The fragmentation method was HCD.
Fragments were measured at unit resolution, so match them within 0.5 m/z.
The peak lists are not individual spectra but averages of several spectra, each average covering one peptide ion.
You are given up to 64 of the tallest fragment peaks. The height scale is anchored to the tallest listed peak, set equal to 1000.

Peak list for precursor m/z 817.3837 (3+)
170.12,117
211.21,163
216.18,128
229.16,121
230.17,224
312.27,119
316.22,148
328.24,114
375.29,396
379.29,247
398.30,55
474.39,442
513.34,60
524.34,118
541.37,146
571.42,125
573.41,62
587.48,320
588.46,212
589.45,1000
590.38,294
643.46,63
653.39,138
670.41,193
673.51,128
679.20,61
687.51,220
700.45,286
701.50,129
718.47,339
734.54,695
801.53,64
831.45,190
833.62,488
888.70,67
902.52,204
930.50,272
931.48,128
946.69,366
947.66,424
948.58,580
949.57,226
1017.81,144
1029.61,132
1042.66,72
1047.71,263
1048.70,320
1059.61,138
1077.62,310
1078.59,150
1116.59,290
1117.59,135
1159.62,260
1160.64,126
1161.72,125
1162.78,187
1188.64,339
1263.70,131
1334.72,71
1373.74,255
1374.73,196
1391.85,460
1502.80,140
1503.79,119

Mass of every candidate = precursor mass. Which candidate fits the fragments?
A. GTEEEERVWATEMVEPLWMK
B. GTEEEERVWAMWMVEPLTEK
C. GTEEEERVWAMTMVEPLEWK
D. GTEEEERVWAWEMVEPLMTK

D
How many b and y ions match? 9 for A, 9 for B, 9 for C and 16 for D.

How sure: 99%
What each peak is: 589.45 y5, 948.58 y8, 474.39 y4-H2O, 718.47 y6, 1077.62 y9, 590.38 y5 isotope, 1116.59 b9, 700.45 y6-H2O, 930.50 b8, 1373.74 b11, 379.29 y3, 949.57 y8 isotope, 230.17 y2-H2O, 687.51 b11^2+, 902.52 a8, 1374.73 b11 isotope, 831.45 b7, 1078.59 y9 isotope, 1017.81 y16^2+, 1502.80 b12 or y12-H2O, 1059.61 y9-H2O, 1117.59 b9 isotope, 1263.70 y10, 701.50 y6-H2O isotope, 571.42 y5-H2O, 1334.72 y11, 888.70 y14^2+, 801.53 y13-H2O^2+